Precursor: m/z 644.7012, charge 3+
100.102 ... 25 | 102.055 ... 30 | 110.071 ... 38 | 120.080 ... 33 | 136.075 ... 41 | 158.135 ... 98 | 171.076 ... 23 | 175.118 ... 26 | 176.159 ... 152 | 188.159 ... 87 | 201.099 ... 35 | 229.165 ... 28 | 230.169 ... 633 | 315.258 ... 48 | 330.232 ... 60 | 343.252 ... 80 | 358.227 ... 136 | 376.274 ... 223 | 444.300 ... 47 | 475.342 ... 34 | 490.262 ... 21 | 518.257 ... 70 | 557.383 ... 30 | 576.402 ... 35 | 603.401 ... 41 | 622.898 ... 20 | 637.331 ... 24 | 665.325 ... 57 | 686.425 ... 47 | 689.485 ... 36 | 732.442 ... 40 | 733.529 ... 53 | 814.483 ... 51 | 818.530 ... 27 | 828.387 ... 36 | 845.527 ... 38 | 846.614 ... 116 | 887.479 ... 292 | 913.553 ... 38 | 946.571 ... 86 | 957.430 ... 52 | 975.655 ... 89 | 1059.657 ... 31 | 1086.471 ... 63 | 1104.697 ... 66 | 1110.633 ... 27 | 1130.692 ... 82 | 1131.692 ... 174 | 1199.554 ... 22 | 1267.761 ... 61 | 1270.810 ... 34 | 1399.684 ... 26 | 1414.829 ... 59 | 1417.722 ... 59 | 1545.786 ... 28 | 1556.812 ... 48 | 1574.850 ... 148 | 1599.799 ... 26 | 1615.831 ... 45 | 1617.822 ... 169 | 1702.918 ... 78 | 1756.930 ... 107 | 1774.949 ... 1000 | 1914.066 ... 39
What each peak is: imm E at 102.055; imm F at 120.080; imm Y at 136.075; tag ion at 230.169; a(1) at 330.232; b(1) at 358.227; y(1) at 376.274; a(2) at 490.262; b(2) at 518.257; a(3) at 637.331; b(3) at 665.325; y(2) at 733.529; b(4) at 828.387; y(3) at 846.614; b(5) at 957.430; y(4) at 975.655; b(6) at 1086.471; y(5) at 1104.697; b(7) at 1199.554; y(6) at 1267.761; y(7) at 1414.829; b(8) at 1556.812; y(8) at 1574.850
Candidate peptides:
#1 (tmt)-QC(cam)FYEELK(tmt)K(tmt): 99%
Modified residues: a TMT 6/10/11-plex tag on the N-terminus, carbamidomethylation on C2, a TMT 6/10/11-plex tag on K8 and a TMT 6/10/11-plex tag on K9 | Formula: C80[13C]12H145N16[15N]3O23S | Monoisotopic mass: 1931.0795 Da | Precursor mass error: +1.2 ppm | Matched intensity: 39% | Bond coverage: 8 of 8 | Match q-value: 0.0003 | From protein: GOLD domain-containing protein (NEMVEDRAFT_v1g165644, A7S2I7)

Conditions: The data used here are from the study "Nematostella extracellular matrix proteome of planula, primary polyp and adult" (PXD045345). Sample: Nematostella vectensis. Conditions of this sample: material: decellularized mesoglea (extracellular matrix). The sample was digested using trypsin. Spectra were acquired on Q Exactive.